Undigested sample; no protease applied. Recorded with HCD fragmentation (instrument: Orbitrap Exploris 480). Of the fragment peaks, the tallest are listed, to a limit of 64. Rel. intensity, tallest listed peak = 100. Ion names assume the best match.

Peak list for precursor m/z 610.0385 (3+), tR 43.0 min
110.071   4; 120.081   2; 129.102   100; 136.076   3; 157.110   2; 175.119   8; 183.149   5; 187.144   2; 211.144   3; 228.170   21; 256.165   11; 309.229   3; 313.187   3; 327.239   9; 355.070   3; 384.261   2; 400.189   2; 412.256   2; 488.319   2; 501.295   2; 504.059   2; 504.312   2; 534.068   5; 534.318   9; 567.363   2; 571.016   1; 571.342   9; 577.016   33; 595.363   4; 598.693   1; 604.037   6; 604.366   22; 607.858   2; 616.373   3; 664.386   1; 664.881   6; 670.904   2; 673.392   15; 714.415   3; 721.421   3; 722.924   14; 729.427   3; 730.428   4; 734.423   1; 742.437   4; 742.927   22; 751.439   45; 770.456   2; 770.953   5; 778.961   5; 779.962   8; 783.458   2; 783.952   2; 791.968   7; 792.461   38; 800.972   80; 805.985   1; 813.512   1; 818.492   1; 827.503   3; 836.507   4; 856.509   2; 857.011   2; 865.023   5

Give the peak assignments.
175.12	y1 +R
488.32	y4 +LVT
616.37	y11(2+)
673.39	y12(2+) +N
722.92	y13(2+) +V
751.44	y14(2+) +G
501.30	y14(3+)
800.97	y15(2+) +V
534.32	y15(3+)
865.02	y16(2+) +K
577.02	y16(3+)
228.17	b2 +VK
327.24	b3 +V
384.26	b4 +G
670.90	b13(2+)
827.50	b16(2+) +LVT
157.11	y1-18
607.86	y11-17(2+)
664.39	y12-18(2+)
664.88	y12-17(2+)
714.42	y13-17(2+)
742.44	y14-18(2+)
742.93	y14-17(2+)
791.97	y15-18(2+)
792.46	y15-17(2+)
856.51	y16-17(2+)
211.14	b2-17
309.23	b3-18
783.46	b8-18
818.49	b16-18(2+)
604.04	p-18(3+)
604.37	p-17(3+)
256.17	VGV internal
120.08	Imm-F
857.01	y16-17(2+) M+1

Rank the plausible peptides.
VKVGVNGFGRIGRLVTR
Confidence: 99%
Close rivals: none in contention